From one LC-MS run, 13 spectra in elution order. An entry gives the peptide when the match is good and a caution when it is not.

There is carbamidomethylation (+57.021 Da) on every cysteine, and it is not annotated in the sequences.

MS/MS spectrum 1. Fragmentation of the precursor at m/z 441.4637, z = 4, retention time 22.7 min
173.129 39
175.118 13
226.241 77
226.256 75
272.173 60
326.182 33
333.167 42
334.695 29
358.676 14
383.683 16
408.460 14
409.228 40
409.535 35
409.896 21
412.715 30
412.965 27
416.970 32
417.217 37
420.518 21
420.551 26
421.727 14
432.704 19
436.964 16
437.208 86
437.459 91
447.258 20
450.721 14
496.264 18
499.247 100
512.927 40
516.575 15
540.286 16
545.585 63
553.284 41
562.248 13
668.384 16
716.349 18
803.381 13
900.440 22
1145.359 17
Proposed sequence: KS[Phospho]LNRSPPSYGSHPR
Match probability: 0.60
Could also be: KSLNRS[Phospho]PPSYGSHPR (confidence 0.35)
These differ only in where the modification sits.
Precursor neutral mass: 1761.826 Da
Fragment assignments (first sequence):
- y(1)+ +R, 175.118
- y(2)+ +P, 272.173
- y(3)+ +H, 409.228
- y(4)+ +S, 496.264
- y(5)+ +G, 553.284
- y(6)+ +Y, 716.349
- y(6)++, 358.676
- y(7)+ +S, 803.381
- y(8)+ +P, 900.440
- y(8)++, 450.721
- y(9)++ +P, 499.247
- y(9)+++, 333.167
- y(14)+++, 545.585
- b(6)++, 383.683
- b(6)-H3PO4+, 668.384
- b(6)-H3PO4++, 334.695
- prec-H3PO4++++, 416.970
- prec-H2O++++, 436.964
- prec-NH3++++, 437.208
- prec-H3PO4++++ isotope, 417.217
- prec-NH3++++ isotope, 437.459

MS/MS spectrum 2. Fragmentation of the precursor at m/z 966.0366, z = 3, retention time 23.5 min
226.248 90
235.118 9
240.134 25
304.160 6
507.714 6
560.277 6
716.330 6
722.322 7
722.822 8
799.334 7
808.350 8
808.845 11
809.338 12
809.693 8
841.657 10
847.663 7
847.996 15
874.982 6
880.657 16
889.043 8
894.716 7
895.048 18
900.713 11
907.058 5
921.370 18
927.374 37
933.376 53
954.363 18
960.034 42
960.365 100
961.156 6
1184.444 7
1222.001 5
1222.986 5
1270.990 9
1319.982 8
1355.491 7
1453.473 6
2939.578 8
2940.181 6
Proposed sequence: EKPHSDYEKVDDGDANS[Phospho]DSS[Phospho]QQER
Match probability: 0.45
Could also be: EKPHSDYEKVDDGDANS[Phospho]DS[Phospho]SQQER (confidence 0.40); anything else (confidence 0.15)
These differ only in where the modification sits.
Precursor neutral mass: 2895.088 Da
Fragment assignments (first sequence):
- y(2)+ +ER, 304.160
- y(4)+ +QQ, 560.277
- y(12)+, 1453.473
- y(22)++, 1319.982
- b(12)++, 722.322
- b(14)++ +GD, 808.350
- y(6)-H3PO4+, 716.330
- y(12)-H3PO4+, 1355.491
- y(22)-H3PO4++, 1270.990
- b(2)-H2O+, 240.134
- b(14)-H2O++, 799.334
- prec-H3PO4+++, 933.376
- prec-H2O+++, 960.034
- prec-NH3+++, 960.365
- PH internal, 235.118
- b(12)++ isotope, 722.822
- b(14)++ isotope, 808.845

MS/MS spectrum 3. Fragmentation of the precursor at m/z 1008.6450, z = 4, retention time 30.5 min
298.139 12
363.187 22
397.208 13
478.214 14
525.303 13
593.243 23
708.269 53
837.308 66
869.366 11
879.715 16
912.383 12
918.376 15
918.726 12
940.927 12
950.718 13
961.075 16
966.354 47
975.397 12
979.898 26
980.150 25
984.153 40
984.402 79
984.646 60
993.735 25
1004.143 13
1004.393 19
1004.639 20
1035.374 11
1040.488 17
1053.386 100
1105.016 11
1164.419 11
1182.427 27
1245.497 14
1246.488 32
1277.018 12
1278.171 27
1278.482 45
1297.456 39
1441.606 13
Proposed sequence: AKPAEVKPAEEKPESDEEDES[Phospho]DDEDESEEDDDSEK
Match probability: 0.80
Could also be: AKPAEVKPAEEKPES[Phospho]DEEDESDDEDESEEDDDSEK (confidence 0.10)
These differ only in where the modification sits.
Precursor neutral mass: 4030.551 Da
Fragment assignments (first sequence):
- y(3)+ +SEK, 363.187
- y(4)+ +D, 478.214
- y(5)+ +D, 593.243
- y(6)+ +D, 708.269
- y(7)+ +E, 837.308
- y(8)+ +E, 966.354
- y(9)+ +S, 1053.386
- y(10)+ +E, 1182.427
- y(11)+ +D, 1297.456
- b(19)++, 1040.488
- b(20)++ +E, 1105.016
- b(23)+++ +S[Phospho]DD, 869.366
- b(24)+++ +E, 912.383
- b(25)+++ +D, 950.718
- b(26)+++ +E, 993.735
- y(9)-H2O+, 1035.374
- y(10)-H2O+, 1164.419
- prec-H3PO4++++, 984.153
- prec-H2O++++, 1004.143
- prec-NH3++++, 1004.393
- PAE internal, 298.139
- PAEV internal, 397.208
- PAEVK internal, 525.303
- prec-H3PO4++++ isotope, 984.402
- prec-H3PO4++++ 2nd isotope, 984.646
- prec-NH3++++ isotope, 1004.639

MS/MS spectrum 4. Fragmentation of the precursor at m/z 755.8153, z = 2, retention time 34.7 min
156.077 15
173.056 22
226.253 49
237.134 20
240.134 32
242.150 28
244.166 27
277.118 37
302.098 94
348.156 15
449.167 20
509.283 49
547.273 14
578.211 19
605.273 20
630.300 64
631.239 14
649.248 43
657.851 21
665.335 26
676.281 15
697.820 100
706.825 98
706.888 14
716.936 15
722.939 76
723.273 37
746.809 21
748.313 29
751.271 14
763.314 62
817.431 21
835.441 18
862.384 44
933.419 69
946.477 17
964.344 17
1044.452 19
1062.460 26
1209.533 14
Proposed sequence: DGEFEAVSS[Phospho]PHQK
Match probability: 0.98
Chemical formula: C61H92N17O26P
Precursor neutral mass: 1509.616 Da
Fragment assignments:
- y(4)+, 509.283
- y(5)+ +S[Phospho], 676.281
- y(6)+ +S, 763.314
- y(7)+ +V, 862.384
- y(8)+ +A, 933.419
- y(9)+ +E, 1062.460
- y(10)+ +F, 1209.533
- y(10)++, 605.273
- b(2)+ +DG, 173.056
- b(3)+ +E, 302.098
- b(4)+ +F, 449.167
- b(5)+ +E, 578.211
- b(6)+ +A, 649.248
- b(7)+ +V, 748.313
- y(6)-H3PO4+, 665.335
- y(8)-H3PO4+, 835.441
- y(9)-H2O+, 1044.452
- b(6)-H2O+, 631.239
- prec-H3PO4++, 706.825
- prec-H2O++, 746.809
- EF internal, 277.118
- FEA internal, 348.156

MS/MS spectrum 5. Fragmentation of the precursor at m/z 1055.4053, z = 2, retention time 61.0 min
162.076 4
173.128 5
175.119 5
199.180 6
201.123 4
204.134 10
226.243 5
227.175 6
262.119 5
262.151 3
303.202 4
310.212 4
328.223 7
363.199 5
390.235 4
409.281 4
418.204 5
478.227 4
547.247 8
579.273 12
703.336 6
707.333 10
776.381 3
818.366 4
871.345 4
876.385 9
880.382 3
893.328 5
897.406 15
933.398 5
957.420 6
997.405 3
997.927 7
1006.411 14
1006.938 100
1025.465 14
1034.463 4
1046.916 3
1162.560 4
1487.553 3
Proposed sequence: LITVES[Phospho]GS[Phospho]DDDDGVENER
Match probability: 0.85
Could also be: anything else (confidence 0.15)
Chemical formula: C77H126N22O43P2
Precursor neutral mass: 2108.796 Da
Fragment assignments:
- y(1)+ +R, 175.119
- y(3)+ +NE, 418.204
- y(4)+ +E, 547.247
- y(6)+ +GV, 703.336
- y(7)+ +D, 818.366
- y(8)+ +D, 933.398
- b(2)+ +LI, 227.175
- b(3)+ +T, 328.223
- y(16)-H3PO4++, 893.328
- b(3)-H2O+, 310.212
- b(4)-H2O+, 409.281
- a(2)+, 199.180
- prec-H3PO4++, 1006.411

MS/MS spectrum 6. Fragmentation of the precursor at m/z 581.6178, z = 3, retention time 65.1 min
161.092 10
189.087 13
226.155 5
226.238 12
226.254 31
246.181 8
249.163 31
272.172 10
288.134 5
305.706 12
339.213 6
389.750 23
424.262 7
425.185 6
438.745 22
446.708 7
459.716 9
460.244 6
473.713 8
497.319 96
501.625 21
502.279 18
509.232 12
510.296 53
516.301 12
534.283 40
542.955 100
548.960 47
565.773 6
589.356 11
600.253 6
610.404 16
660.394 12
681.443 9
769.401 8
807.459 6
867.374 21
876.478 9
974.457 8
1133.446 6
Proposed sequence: RLS[Phospho]YPTS[Phospho]PALPKPR
Match probability: 0.95
Chemical formula: C72H121N21O25P2
Precursor neutral mass: 1741.832 Da
Fragment assignments:
- y(2)+ +PR, 272.172
- y(4)+ +PK, 497.319
- y(4)++, 249.163
- y(5)+ +L, 610.404
- y(5)++, 305.706
- y(6)+ +A, 681.443
- y(7)++ +P, 389.750
- b(4)+, 600.253
- b(9)+, 1133.446
- y(8)-H3PO4++, 424.262
- b(3)-H3PO4+, 339.213
- b(4)-H3PO4+, 502.279
- b(7)-H3PO4+, 867.374
- prec-H3PO4+++, 548.960
- PK internal, 226.155

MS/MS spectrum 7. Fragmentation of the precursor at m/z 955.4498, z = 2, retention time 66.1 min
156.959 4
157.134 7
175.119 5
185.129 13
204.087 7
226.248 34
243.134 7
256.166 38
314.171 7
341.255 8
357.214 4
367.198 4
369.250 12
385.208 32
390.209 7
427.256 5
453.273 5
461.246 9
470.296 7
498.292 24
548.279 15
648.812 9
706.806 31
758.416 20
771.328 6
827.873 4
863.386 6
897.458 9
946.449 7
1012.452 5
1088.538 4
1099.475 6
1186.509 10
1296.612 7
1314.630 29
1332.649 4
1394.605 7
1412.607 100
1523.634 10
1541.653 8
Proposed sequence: IAALEPESSSS[Phospho]PISATNR
Match probability: 0.80
Could also be: IAALEPESSS[Phospho]SPISATNR (confidence 0.15)
These differ only in where the modification sits.
Precursor neutral mass: 1908.885 Da
Fragment assignments (first sequence):
- y(1)+ +R, 175.119
- y(3)+ +TN, 390.209
- y(4)+ +A, 461.246
- y(5)+ +S, 548.279
- y(7)+ +PI, 758.416
- y(9)+ +SS[Phospho], 1012.452
- y(10)+ +S, 1099.475
- y(11)+ +S, 1186.509
- y(13)+ +PE, 1412.607
- y(13)++, 706.806
- y(14)+ +E, 1541.653
- y(14)++, 771.328
- y(15)++ +L, 827.873
- y(16)++ +A, 863.386
- b(2)+ +IA, 185.129
- b(3)+ +A, 256.166
- b(4)+ +L, 369.250
- b(5)+ +E, 498.292
- y(11)-H3PO4+, 1088.538
- y(13)-H3PO4+, 1314.630
- y(13)-H2O+, 1394.605
- y(14)-H2O+, 1523.634
- a(2)+, 157.134
- a(4)+, 341.255
- a(5)+, 470.296
- prec-H2O++, 946.449
- LE internal, 243.134
- ALE internal, 314.171
- AALE internal, 385.208

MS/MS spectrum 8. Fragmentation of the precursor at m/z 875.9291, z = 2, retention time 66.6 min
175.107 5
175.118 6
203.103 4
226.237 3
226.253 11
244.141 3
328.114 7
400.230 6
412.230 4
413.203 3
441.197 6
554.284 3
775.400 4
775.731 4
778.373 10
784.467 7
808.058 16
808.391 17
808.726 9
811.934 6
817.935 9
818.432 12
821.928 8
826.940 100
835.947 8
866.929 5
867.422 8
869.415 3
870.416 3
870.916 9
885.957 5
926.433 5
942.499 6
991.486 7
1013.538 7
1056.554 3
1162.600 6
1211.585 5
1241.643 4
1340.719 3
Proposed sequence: RSS[Phospho]VLDNDIGSVGPVR
Match probability: 0.80
Could also be: RS[Phospho]SVLDNDIGSVGPVR (confidence 0.10)
These differ only in where the modification sits.
Precursor neutral mass: 1749.844 Da
Fragment assignments (first sequence):
- y(1)+ +R, 175.118
- y(8)+, 784.467
- y(10)+ +ND, 1013.538
- y(12)+ +LD, 1241.643
- y(13)+ +V, 1340.719
- b(2)+ +RS, 244.141
- b(4)-H3PO4+, 412.230
- b(8)-H3PO4+, 869.415
- prec-H3PO4++, 826.940
- prec-H2O++, 866.929
- prec-NH3++, 867.422
- b(8)-H3PO4+ isotope, 870.416

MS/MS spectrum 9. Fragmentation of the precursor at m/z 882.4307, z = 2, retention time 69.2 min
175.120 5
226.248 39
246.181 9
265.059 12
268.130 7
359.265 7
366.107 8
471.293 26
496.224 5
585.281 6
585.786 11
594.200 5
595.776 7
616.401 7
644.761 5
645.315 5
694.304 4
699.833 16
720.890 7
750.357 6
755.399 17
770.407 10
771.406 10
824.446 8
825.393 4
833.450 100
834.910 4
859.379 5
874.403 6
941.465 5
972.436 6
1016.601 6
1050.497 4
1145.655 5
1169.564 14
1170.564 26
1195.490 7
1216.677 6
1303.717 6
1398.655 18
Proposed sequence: VGS[Phospho]HSAESDVVGTVIVK
Match probability: 0.98
Chemical formula: C72H123N20O29P
Precursor neutral mass: 1762.847 Da
Fragment assignments:
- y(2)+ +VK, 246.181
- y(3)+ +I, 359.265
- y(6)+ +GTV, 616.401
- y(10)+, 1016.601
- y(11)+ +E, 1145.655
- y(12)+ +A, 1216.677
- y(13)+ +S, 1303.717
- y(14)++ +H, 720.890
- y(15)-H3PO4++, 755.399
- b(11)-H3PO4+, 1050.497
- b(13)-H2O++, 644.761
- b(14)-H2O++, 694.304
- prec-H3PO4++, 833.450

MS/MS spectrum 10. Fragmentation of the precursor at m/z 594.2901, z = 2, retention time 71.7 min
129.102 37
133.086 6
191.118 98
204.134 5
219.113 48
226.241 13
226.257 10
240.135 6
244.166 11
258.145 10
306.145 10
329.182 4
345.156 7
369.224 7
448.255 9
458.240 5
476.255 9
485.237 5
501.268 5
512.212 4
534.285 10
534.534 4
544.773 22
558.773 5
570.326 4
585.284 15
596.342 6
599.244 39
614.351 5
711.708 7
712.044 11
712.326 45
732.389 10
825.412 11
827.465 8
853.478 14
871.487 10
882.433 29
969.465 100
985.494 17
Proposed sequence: AFSGLISTS[Phospho]PK
Match probability: 0.90
Could also be: AFSGLIST[Phospho]SPK (confidence 0.10)
These differ only in where the modification sits.
Chemical formula: C50H83N12O19P
Precursor neutral mass: 1186.566 Da
Fragment assignments (first sequence):
- y(2)+ +PK, 244.166
- y(4)+ +TS[Phospho], 512.212
- y(5)+ +S, 599.244
- y(6)+ +I, 712.326
- y(7)+ +L, 825.412
- y(8)+ +G, 882.433
- y(9)+ +S, 969.465
- y(9)++, 485.237
- y(10)++ +F, 558.773
- b(2)+ +AF, 219.113
- b(3)+ +S, 306.145
- b(5)+ +GL, 476.255
- y(1)-H2O+, 129.102
- y(5)-H3PO4+, 501.268
- y(6)-H3PO4+, 614.351
- y(9)-H3PO4+, 871.487
- b(4)-H2O+, 345.156
- b(5)-H2O+, 458.240
- a(2)+, 191.118
- a(5)+, 448.255
- prec-H2O++, 585.284
- SGL-H2O internal, 240.135
- SGL internal, 258.145

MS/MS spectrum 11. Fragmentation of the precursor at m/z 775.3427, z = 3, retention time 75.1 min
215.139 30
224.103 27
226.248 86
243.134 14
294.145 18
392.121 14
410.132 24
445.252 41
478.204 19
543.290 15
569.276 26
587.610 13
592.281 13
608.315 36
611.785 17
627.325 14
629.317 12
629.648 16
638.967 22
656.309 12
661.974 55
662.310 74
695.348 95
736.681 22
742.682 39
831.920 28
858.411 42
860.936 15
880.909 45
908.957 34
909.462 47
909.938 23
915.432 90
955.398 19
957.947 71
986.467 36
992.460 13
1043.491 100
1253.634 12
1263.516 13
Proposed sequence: ELS[Phospho]PGPSRS[Phospho]PLGAGYSYGVNR
Match probability: 0.80
Could also be: ELS[Phospho]PGPS[Phospho]RSPLGAGYSYGVNR (confidence 0.15)
These differ only in where the modification sits.
Precursor neutral mass: 2323.006 Da
Fragment assignments (first sequence):
- y(4)+, 445.252
- y(5)+ +Y, 608.315
- y(6)+ +S, 695.348
- y(7)+ +Y, 858.411
- y(8)+ +G, 915.432
- y(9)+ +A, 986.467
- y(10)+ +G, 1043.491
- y(12)+ +PL, 1253.634
- y(16)++, 880.909
- y(18)++ +PG, 957.947
- y(18)+++, 638.967
- b(2)+ +EL, 243.134
- b(3)+ +S[Phospho], 410.132
- y(16)-H3PO4++, 831.920
- y(18)-H3PO4++, 908.957
- y(19)-H3PO4++, 992.460
- b(3)-H2O+, 392.121
- b(11)-H2O+, 1263.516
- b(11)-H3PO4++, 592.281
- b(13)-H3PO4++, 656.309
- a(2)+, 215.139
- prec-H3PO4+++, 742.682
- y(18)-H3PO4++ isotope, 909.462

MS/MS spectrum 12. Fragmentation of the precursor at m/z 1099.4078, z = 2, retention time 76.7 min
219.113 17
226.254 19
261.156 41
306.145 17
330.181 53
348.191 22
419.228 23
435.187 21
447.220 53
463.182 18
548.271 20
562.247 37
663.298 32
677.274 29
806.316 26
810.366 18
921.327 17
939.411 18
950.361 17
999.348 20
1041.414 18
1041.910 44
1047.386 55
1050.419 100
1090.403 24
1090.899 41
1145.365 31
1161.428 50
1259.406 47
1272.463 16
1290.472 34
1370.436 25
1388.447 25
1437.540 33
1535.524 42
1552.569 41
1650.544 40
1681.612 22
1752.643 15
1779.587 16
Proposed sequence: LSFAEDFENGS[Phospho]DEDDGENK
Match probability: 0.99
Chemical formula: C87H125N22O43P
Protein: Protein XAP5 CIRCADIAN TIMEKEEPER (XCT, Q8H110)
Taxon: Arabidopsis thaliana
Precursor neutral mass: 2196.801 Da
Fragment assignments:
- y(2)+ +NK, 261.156
- y(4)+ +GE, 447.220
- y(5)+ +D, 562.247
- y(6)+ +D, 677.274
- y(7)+ +E, 806.316
- y(10)+ +GS[Phospho]D, 1145.365
- y(11)+ +N, 1259.406
- y(12)+ +E, 1388.447
- y(13)+ +F, 1535.524
- y(14)+ +D, 1650.544
- y(15)+ +E, 1779.587
- y(17)++ +FA, 999.348
- b(3)+ +LSF, 348.191
- b(4)+ +A, 419.228
- b(5)+ +E, 548.271
- b(6)+ +D, 663.298
- b(7)+ +F, 810.366
- b(8)+ +E, 939.411
- y(10)-H3PO4+, 1047.386
- y(11)-H3PO4+, 1161.428
- y(12)-H3PO4+, 1290.472
- y(12)-H2O+, 1370.436
- y(13)-H3PO4+, 1437.540
- y(14)-H3PO4+, 1552.569
- y(15)-H3PO4+, 1681.612
- y(16)-H3PO4+, 1752.643
- y(17)-H3PO4++, 950.361
- b(3)-H2O+, 330.181
- prec-H3PO4++, 1050.419
- prec-H2O++, 1090.403
- prec-NH3++, 1090.899
- FA internal, 219.113
- SFA internal, 306.145
- SFAE internal, 435.187
- FAED internal, 463.182

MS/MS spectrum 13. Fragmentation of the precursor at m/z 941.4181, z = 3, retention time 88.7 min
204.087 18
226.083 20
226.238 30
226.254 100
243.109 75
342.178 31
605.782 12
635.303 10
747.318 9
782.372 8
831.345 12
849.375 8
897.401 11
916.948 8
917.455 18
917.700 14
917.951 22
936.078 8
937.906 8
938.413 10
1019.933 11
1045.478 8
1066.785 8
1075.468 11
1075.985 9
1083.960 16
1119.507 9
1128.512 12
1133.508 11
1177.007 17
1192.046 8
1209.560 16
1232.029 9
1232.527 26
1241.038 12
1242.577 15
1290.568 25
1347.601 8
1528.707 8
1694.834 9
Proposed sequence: NQVQSVEFQTPTSS[Phospho]PGSWFHGHER
Match probability: 0.65
Could also be: NQVQSVEFQTPTS[Phospho]SPGSWFHGHER (confidence 0.10); NQVQSVEFQTPT[Phospho]SSPGSWFHGHER (confidence 0.05); anything else (confidence 0.20)
These differ only in where the modification sits.
Precursor neutral mass: 2821.232 Da
Fragment assignments (first sequence):
- y(5)+, 635.303
- y(6)+ +F, 782.372
- y(10)+, 1209.560
- y(14)++, 831.345
- y(18)++, 1083.960
- y(20)++ +SV, 1177.007
- y(21)++ +Q, 1241.038
- y(22)++ +V, 1290.568
- b(2)+ +NQ, 243.109
- b(3)+ +V, 342.178
- y(21)-H3PO4++, 1192.046
- y(21)-H2O++, 1232.029
- y(21)-NH3++, 1232.527
- b(2)-NH3+, 226.083

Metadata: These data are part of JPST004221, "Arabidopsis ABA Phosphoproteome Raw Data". The origin of the sample is Arabidopsis thaliana. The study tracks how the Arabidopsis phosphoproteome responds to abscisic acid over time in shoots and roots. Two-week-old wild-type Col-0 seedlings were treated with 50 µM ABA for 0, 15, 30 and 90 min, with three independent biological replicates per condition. Experimental condition: strain: Col-0; genotype: wild type; material: root; treatment: abscisic acid (ABA); dose: 50 µM; time: 0 min; extract: phosphopeptide enrichment (HAMMOC). The proteins underwent trypsin digestion. Which instrument and fragmentation? Q Exactive and HCD.